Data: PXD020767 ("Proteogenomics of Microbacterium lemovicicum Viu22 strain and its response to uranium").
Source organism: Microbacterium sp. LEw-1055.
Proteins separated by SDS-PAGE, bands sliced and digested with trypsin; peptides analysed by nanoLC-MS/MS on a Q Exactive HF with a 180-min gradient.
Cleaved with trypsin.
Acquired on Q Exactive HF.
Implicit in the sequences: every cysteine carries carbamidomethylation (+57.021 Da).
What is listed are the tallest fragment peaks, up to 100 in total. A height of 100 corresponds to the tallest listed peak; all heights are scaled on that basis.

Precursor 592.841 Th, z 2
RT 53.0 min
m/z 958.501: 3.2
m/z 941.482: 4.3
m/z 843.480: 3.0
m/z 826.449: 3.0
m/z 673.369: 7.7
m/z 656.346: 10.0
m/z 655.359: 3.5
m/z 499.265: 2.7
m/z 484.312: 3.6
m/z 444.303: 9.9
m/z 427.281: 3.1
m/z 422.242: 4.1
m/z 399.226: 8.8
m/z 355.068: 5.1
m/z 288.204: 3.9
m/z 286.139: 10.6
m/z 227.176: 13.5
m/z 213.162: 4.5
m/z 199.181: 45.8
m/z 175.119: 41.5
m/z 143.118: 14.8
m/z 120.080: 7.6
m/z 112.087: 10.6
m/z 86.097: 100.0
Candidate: LLDGIGGDLRR, 99%
Elemental formula: C50H89N17O16 | Calculated mass: 1183.6673 Da | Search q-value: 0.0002 | Measured neutral mass: 1183.667 Da | Order not fixed by the main ion series: G6-D8, L9-R10
Fragment matches: {"175.119": "y(1)", "444.303": "y(3)", "673.369": "y(6)", "843.480": "y(8)", "422.242": "y(8)++", "958.501": "y(9)", "227.176": "b(2)", "399.226": "b(4)", "427.281": "y(3)-NH3", "655.359": "y(6)-H2O", "656.346": "y(6)-NH3", "826.449": "y(8)-NH3", "941.482": "y(9)-NH3", "199.181": "a(2)", "286.139": "LDG internal", "86.097": "imm L/I", "112.087": "imm R-NH3"}